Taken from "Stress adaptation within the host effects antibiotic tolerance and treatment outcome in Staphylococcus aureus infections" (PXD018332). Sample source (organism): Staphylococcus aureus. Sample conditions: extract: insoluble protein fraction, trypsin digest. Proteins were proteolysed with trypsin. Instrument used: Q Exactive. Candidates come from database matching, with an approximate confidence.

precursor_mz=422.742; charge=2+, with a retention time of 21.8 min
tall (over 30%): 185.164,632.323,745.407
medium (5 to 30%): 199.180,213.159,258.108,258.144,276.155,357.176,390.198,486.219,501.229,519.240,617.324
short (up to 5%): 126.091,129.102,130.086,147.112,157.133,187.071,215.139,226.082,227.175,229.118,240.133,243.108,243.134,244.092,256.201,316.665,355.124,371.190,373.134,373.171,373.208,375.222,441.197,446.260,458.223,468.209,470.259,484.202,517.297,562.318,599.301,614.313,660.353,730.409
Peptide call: VLIENEK [favoured, 65%]; alternatively VIDAAVEK [outside chance, 25%]
Measured neutral mass: 843.469 Da
Identified fragments (first sequence):
147.112 y1
276.155 y2
390.198 y3
519.240 y4
632.323 y5
316.665 y5++
745.407 y6
373.208 y6++
213.159 b2
129.102 y1-H2O
130.086 y1-NH3
258.144 y2-H2O
373.171 y3-NH3
501.229 y4-H2O
614.313 y5-H2O
185.164 a2
199.180 int(LI-CO)
215.139 int(IE-CO)
226.082 int(EN-H2O)
227.175 int(LI)
243.134 int(IE)
244.092 int(EN)
355.124 int(ENE-H2O)
357.176 int(IEN)
373.134 int(ENE)
470.259 int(LIEN)
486.219 int(IENE)